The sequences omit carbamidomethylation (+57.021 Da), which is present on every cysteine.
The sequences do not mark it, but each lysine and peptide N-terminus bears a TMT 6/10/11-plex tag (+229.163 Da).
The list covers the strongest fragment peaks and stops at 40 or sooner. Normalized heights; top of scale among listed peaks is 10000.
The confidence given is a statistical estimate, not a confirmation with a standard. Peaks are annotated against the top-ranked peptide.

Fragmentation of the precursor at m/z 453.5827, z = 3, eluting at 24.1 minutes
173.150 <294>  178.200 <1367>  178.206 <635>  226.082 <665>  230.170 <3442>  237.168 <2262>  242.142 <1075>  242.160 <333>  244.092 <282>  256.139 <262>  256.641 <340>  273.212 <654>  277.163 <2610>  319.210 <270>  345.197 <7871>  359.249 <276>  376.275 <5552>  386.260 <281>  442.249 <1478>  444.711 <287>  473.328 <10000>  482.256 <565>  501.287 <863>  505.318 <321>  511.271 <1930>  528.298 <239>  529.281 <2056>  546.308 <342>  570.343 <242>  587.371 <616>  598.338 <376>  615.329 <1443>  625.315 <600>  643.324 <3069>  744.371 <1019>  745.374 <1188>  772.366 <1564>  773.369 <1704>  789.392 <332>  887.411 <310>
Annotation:
- y1 +K, 376.275
- y2 +P, 473.328
- y2^2, 237.168
- y3 +N, 587.371
- b1 +D, 345.197
- b2 +P, 442.249
- b3 +S, 529.281
- b4 +N, 643.324
- b5 +E, 772.366
- y1-NH3, 359.249
- y3-NH3, 570.343
- b3-H2O, 511.271
- b4-H2O, 625.315
- a3, 501.287
- a4, 615.329
- a5, 744.371
- internal-NE-H2O, 226.082
- internal-NE, 244.092
- intact tag, 230.170
Shortlist:
* DPSNENPK: 0.99
Error: +1.4 ppm | Share of listed intensity explained: 77% | Bond coverage: 7 of 7 | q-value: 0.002 | Protein: Antiviral innate immune response receptor RIG-I (Rigi, Q6Q899) | Protein positions: 604-611 | Precursor neutral mass: 1357.726 Da | Residues the ladder does not order: none

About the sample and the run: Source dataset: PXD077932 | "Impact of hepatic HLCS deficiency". Sample from Mus musculus. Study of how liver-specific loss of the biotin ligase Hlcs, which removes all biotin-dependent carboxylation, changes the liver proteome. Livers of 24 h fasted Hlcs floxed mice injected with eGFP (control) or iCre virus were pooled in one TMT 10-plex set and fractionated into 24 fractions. Sample details: run type: fraction series; material: liver; genotype: Hlcs floxed; time: 24 h fasted; tmt mix: eGFP-injected control and iCre-injected Hlcs liver knockout; fraction: 22. Protease: trypsin. Fragmentation: HCD; instrument: Orbitrap Fusion Lumos.